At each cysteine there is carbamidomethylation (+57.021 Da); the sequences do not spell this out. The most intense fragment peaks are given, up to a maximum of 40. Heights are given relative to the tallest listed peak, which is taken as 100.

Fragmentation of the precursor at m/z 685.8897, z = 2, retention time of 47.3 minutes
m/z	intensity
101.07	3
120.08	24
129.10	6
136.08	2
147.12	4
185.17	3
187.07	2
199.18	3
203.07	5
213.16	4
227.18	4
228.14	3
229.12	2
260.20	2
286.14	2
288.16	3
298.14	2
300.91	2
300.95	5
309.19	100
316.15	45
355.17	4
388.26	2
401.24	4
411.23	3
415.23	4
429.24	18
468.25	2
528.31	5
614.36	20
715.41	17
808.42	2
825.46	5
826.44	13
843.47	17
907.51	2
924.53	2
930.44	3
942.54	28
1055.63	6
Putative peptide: SDLLVQTPEQLK - 99%
Formula: C60H103N15O21
Calculated monoisotopic mass: 1369.7453 Da
Intensity explained: 61%
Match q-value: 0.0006
Organism: Carnobacterium maltaromaticum
Annotated peaks:
147.12: y1
260.20: y2
388.26: y3
614.36: y5
715.41: y6
843.47: y7
942.54: y8
1055.63: y9
203.07: b2
316.15: b3
429.24: b4
528.31: b5
129.10: y1-H2O
825.46: y7-H2O
826.44: y7-NH3
924.53: y8-H2O
298.14: b3-H2O
411.23: b4-H2O
288.16: a3
401.24: a4
185.17: int LV-CO
199.18: int LL-CO
213.16: int LV
227.18: int LL
228.14: int VQ
229.12: int DL
355.17: int PEQ
468.25: int PEQL
101.07: immonium Q

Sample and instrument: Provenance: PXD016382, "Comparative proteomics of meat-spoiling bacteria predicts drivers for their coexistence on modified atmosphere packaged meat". Sample conditions: material: bacterial cells; medium: meat simulation medium; time: exponential growth phase. Digestion enzyme: trypsin. The instrument in this experiment was Q Exactive HF-X; ions were fragmented by HCD.